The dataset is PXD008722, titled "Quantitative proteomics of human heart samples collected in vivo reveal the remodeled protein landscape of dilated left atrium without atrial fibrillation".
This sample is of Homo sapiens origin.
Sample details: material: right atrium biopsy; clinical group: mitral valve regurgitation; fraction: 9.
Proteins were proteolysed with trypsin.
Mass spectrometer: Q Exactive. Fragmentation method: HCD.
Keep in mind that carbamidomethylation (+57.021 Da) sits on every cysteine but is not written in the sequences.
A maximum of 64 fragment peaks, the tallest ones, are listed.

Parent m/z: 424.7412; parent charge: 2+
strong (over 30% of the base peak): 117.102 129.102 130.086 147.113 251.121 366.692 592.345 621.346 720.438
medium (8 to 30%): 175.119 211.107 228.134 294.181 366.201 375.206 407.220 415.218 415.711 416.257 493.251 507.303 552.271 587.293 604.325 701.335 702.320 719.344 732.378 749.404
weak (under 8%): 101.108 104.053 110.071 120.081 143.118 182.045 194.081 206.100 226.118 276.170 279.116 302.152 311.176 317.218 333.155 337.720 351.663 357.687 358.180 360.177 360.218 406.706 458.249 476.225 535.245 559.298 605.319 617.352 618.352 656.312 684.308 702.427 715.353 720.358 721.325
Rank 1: VQNGFRK [95%]
Modifications: none
Elemental formula: C37H61N13O10
Bond coverage: 4 of 6
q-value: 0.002
Species: Homo sapiens
Neutral mass: 847.468 Da
Peak labels:
101.108 immonium K
120.081 immonium F
129.102 y1-H2O
130.086 y1-NH3
147.113 y1
211.107 b2-NH3
228.134 b2
311.176 y5++
366.692 y6-NH3++
375.206 y6++
507.303 y4
604.325 y5-NH3
621.346 y5
732.378 y6-NH3
749.404 y6